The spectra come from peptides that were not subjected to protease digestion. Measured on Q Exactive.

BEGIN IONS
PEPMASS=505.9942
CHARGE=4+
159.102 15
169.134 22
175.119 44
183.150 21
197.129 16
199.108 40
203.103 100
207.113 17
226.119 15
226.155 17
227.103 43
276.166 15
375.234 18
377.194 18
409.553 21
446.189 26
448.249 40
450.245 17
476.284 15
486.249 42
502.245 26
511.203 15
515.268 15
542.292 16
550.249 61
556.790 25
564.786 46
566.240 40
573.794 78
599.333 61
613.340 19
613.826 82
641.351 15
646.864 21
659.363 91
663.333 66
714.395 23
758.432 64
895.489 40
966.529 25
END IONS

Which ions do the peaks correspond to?
m/z 175.119: y1
m/z 226.119: b2-H2O
m/z 227.103: b2-NH3
m/z 409.553: y10+++
m/z 446.189: b4
m/z 448.249: y7++
m/z 556.790: y9-NH3++
m/z 613.826: y10++
m/z 641.351: y5-H2O
m/z 659.363: y5
m/z 758.432: y6
m/z 895.489: y7
m/z 966.529: y8

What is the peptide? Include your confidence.
1. DKDSFSDPYAHVSFLHR - 0.99

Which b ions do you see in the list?
b4.

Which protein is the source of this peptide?
Myoferlin (Myof, Q69ZN7, Mus musculus), residues 1142 to 1158.

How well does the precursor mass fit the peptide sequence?
m/z (calc) = 505.9932; error = +1.9 ppm.